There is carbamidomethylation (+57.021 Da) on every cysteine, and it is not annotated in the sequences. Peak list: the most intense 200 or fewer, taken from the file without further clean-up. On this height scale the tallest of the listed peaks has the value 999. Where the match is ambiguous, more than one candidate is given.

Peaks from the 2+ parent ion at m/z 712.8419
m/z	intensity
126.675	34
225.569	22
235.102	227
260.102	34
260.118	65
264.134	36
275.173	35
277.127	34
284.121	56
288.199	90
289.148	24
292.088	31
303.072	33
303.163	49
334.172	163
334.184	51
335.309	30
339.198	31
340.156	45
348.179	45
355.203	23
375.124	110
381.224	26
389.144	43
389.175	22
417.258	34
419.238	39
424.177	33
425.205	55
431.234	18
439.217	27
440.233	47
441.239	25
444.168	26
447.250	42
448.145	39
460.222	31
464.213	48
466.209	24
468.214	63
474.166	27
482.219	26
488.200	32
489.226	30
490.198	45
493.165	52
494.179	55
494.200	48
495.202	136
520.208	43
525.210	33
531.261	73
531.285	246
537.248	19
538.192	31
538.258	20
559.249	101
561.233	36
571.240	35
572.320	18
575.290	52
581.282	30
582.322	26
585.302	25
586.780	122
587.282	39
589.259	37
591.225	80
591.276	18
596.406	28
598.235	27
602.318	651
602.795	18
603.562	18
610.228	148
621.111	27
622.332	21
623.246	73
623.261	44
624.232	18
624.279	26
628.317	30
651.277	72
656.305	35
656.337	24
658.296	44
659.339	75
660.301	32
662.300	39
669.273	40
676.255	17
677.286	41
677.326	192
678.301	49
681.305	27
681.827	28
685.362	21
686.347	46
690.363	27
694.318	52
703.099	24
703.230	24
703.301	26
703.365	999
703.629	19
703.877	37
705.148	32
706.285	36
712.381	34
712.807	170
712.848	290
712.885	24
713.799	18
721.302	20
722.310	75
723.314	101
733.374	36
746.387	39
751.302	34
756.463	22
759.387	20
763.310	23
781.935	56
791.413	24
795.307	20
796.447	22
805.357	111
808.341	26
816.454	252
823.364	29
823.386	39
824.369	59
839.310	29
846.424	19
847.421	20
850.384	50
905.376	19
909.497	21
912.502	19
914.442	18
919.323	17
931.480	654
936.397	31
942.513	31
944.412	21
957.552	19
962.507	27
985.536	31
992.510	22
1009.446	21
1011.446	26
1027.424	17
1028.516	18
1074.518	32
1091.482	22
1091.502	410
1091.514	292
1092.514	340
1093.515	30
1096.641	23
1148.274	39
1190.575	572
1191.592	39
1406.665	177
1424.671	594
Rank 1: AYVCDLTADQIR
Confidence: 0.99
Other possibilities: none found
Modifications: only the fixed ones | Molecular formula: C60H97N17O21S | Monoisotopic mass: 1423.6766 Da | Intensity explained: 51% | Bond coverage: 9 of 11 | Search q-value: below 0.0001 | Measured neutral mass: 1423.669 Da
Fragment matches:
y6 703.37
y8 931.48
y5 602.32
precursor 1424.67
y10 1190.58
y9 13C 1092.51
y9 1091.51
y7 816.45
y4 531.29
b2 235.10
y11^2 677.33
b3 334.17
y10-18^2 586.78
b7-18 805.36
y2 288.20
b5-18 591.23
b6 722.31
a6 694.32
b4 494.20
y6-17 686.35
int(CDL) 389.14
y10-18^2 13C 587.28
int(VC) 260.10
int(YVCD) 538.19
y9 13C2 1093.52
b7 823.36
y5-17 585.30
a4 466.21
y6-18 685.36
y9-18^2 537.25
y8-17 914.44

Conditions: Cleavage enzyme: trypsin.